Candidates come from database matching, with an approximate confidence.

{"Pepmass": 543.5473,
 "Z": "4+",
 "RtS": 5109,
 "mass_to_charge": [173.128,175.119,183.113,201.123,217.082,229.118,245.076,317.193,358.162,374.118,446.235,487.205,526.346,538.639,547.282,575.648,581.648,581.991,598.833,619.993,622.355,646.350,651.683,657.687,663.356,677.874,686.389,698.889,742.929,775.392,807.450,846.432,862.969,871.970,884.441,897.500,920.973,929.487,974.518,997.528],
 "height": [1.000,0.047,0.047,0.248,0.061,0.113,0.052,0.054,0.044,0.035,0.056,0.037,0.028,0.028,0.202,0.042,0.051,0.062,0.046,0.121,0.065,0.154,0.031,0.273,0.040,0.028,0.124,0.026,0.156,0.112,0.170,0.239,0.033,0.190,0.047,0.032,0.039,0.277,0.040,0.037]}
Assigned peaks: y1+ +R (175.119), y3+ +AA (317.193), y4+ +E (446.235), y5+ +T (547.282), y6+ +V (646.350), y7+ +E (775.392), y8+ +A (846.432), y9+ +K (974.518), y11++ +RL (622.355), y12++ +Q (686.389), y13++ +L (742.929), y14++ +E (807.450), y14+++ (538.639), y15++ +E (871.970), y15+++ (581.648), y16++ +D (929.487), y16+++ (619.993), y17+++ +L (657.687), b2+ +SI (201.123), b12++ (698.889), y12-NH3++ (677.874), y15-H2O++ (862.969), y16-NH3++ (920.973), b2-H2O+ (183.113), a2+ (173.128), DE-CO internal (217.082), LD internal (229.118), DE internal (245.076), LDE internal (358.162), DEE internal (374.118), LDEE internal (487.205), QRLK internal (526.346)
Best hit: SILDEELQRLKAEVTEAAR
Estimated probability: 0.99
Modifications: none
Calculated mass: 2170.1594 Da
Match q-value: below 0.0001
Protein match: Plectin (Plec, Q9QXS1)
Organism: Mus musculus
Precursor neutral mass: 2170.160 Da
Residues whose order the peaks leave open: S1-I2, R9-L10

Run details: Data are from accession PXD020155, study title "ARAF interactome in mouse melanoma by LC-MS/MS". The sample material stems from Mus musculus. The study asks which proteins bind ARAF in NRAS-mutated mouse melanoma cells. Endogenous ARAF was immunoprecipitated from ARAF-only cells (BRAF and CRAF double knockout, 5 replicates) and from control cells with shRNA knockdown of ARAF (4 replicates). The immune complexes were compared by label-free quantitative LC-MS/MS. Sample conditions: strain: NRAS-mutated mouse melanoma cells; material: cultured melanoma cells; medium: HAM F-12 with 10% fetal bovine serum; extract: anti-ARAF immunoprecipitation, on-bead tryptic digest. Protease for the digest: trypsin. Instrument: Q Exactive HF-X; fragmentation: HCD.